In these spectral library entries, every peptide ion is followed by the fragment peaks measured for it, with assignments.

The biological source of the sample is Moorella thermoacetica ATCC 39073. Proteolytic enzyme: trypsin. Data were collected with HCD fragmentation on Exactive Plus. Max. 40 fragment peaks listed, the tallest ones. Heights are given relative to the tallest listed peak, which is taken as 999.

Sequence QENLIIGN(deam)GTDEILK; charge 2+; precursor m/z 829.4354
129.10 263 y1-18
136.08 225
147.11 191 y1
175.12 361
199.18 148
200.14 152 internal NL-28
228.13 135 internal NL
230.11 146 a2
240.10 115 b2-18
241.08 143 b2-17
258.11 354 b2
260.20 153 y2
341.22 111 internal NLI
354.14 177 b3-18
355.12 810 b3-17
357.18 109 internal ENL
372.15 412 b3
439.23 114
440.21 471
457.24 122 a4
467.22 338 b4-18
468.21 573 b4-17
485.23 481 b4
502.32 207 y4
553.30 121
566.81 164
580.31 175 b5-18
581.30 190 b5-17
598.32 177 b5
670.27 113
688.27 128
775.42 451 y7
801.36 182
820.44 164 precursor-18(2+)
890.45 279 y8
947.47 999 y9
1016.51 159
1060.55 925 y10
1173.64 390 y11
1230.68 147
Est. probability: 99%

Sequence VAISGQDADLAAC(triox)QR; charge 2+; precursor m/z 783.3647
110.07 18
116.07 21
129.10 40
143.12 51 a2
157.13 19
158.09 23 y1-17
171.11 148 b2
175.12 999 y1
186.09 15 internal GQ
201.12 40 internal IS
239.18 31
272.16 19 internal AIS
273.12 24 internal SGQ
284.20 44 b3
285.17 36 y2-18
286.15 113 y2-17
303.18 627 y2
371.23 22 b4
388.15 30 internal SGQD
437.14 72 y3-17
443.23 33
444.26 56
454.17 210 y3
459.18 17
508.18 32 y4-17
525.21 94 y4
526.20 17
556.19 19
574.21 29
579.22 23 y5-17
596.25 70 y5
671.33 17 b7
687.30 27
709.33 32 y6
739.41 17
751.39 57
758.33 23
857.40 33 b9
1058.54 29
1122.52 17
Est. probability: 90%

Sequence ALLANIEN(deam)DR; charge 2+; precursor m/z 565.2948
84.04 146 E-18 immonium
84.08 229
86.10 999 L/I immonium
101.07 89
102.06 109 E immonium
110.07 163
120.08 167
129.10 290
130.09 59
133.04 65
136.08 494
143.12 78
147.11 96
157.13 355 a2
169.13 70
175.12 388 y1
181.10 213
183.15 61
185.13 332 b2
187.14 106
197.13 77
200.14 56
211.14 56
215.14 51
233.09 54
290.15 407 y2
298.21 101 b3
299.17 53 internal LAN
304.13 53
324.10 59
352.71 73
405.17 82 y3
508.76 78
534.21 99 y4
603.35 64
734.38 90
761.34 123 y6
805.42 207
832.38 166 y7
945.46 74 y8
Est. probability: 99%

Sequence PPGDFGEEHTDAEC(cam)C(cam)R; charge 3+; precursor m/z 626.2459
129.10 386
136.08 176
155.08 129 internal PG
158.09 124 y1-17
173.13 150
175.12 431 y1
187.14 225
270.11 254 internal PGD
327.21 149
328.22 138
367.16 149 b4
414.25 107
483.70 198 b9(2+)
495.18 219 y3
497.26 163
524.70 154 y8(2+)
534.22 104 b10(2+)
587.89 183
591.74 159 b11(2+)
593.89 279 y15(3+)
594.22 145
596.34 153
598.35 999
608.28 443
609.34 105
620.24 208 precursor-18(3+)
624.23 157 y4
695.26 720 y5
700.30 148 b7
755.79 175 y12(2+)
810.29 574 y6
829.33 306 b8
832.81 139 y14-18(2+)
841.81 225 y14(2+)
842.31 264 y14(2+) 13C
869.34 106
881.33 247 y15-18(2+)
890.34 371 y15(2+)
911.34 622 y7
1048.39 164 y8
Est. probability: 99%